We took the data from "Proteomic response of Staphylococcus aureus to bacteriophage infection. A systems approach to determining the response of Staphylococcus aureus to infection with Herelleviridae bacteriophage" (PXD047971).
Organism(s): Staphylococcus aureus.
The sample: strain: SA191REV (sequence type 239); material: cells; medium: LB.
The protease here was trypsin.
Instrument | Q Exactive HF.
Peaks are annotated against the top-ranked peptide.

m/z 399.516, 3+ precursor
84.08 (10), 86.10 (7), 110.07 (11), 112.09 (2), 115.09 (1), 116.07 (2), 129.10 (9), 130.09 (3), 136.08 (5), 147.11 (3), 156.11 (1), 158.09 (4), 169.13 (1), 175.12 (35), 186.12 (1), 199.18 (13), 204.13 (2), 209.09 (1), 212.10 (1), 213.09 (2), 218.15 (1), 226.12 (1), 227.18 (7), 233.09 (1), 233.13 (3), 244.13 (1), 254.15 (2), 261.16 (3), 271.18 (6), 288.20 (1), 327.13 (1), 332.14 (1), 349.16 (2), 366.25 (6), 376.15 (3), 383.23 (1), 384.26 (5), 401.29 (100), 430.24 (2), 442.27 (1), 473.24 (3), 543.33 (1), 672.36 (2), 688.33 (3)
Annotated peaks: 110.07 imm H, 84.08 imm K-NH3, 129.10 y1-H2O, 136.08 imm Y, 261.16 y2, 147.11 y1, 233.13 a2, 473.24 y4, 130.09 y1-NH3, 376.15 b3, 244.13 y2-NH3
Proposed sequence: PYDPNHPDNK
Estimated probability: 65%
Observed mass: 1195.526 Da